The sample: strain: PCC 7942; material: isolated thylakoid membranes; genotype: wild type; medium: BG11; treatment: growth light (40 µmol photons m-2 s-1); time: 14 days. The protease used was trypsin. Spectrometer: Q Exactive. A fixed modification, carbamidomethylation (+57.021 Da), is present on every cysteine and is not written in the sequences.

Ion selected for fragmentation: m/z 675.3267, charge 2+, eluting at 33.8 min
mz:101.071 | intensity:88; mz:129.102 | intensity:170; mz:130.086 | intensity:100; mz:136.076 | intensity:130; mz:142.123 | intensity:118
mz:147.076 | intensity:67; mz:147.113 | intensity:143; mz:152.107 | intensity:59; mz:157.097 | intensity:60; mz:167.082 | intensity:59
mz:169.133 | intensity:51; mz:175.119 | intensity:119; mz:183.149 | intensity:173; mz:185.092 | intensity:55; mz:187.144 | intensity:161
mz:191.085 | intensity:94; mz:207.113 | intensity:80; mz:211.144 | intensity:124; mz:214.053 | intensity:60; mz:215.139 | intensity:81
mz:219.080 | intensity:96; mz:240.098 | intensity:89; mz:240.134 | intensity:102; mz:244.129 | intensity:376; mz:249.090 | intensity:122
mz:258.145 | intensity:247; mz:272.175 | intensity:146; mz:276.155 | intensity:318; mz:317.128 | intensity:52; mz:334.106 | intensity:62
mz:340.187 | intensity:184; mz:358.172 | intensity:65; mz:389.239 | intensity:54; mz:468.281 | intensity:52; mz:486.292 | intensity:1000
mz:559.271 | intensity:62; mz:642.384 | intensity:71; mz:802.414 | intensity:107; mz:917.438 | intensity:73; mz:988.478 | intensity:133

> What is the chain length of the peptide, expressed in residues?
Residues: 12.

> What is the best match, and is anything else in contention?
1. LTM[+15.9949]ADCGVPIEK - high, 99%

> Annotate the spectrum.
147.113 y1 | 276.155 y2 | 389.239 y3 | 486.292 y4 | 642.384 y6 | 802.414 y7 | 917.438 y8 | 988.478 y9 | 215.139 b2 | 129.102 y1-H2O | 130.086 y1-NH3 | 258.145 y2-H2O | 468.281 y4-H2O | 187.144 a2 | 157.097 GV internal | 183.149 PI-CO internal | 191.085 M[+15.9949]A-CO internal | 211.144 PI internal | 219.080 M[+15.9949]A internal | 249.090 TM[+15.9949] internal | 317.128 CGV internal | 334.106 M[+15.9949]AD internal | 340.187 PIE internal

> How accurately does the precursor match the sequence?
Referenced to the computed m/z of 675.3256, the error is +1.6 ppm.

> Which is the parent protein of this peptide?
Glutamine synthetase (Synpcc7942_2156, Q31L83), residues 200 to 211 (not unique: other genes encoding it, 2).

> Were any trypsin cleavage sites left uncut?
No.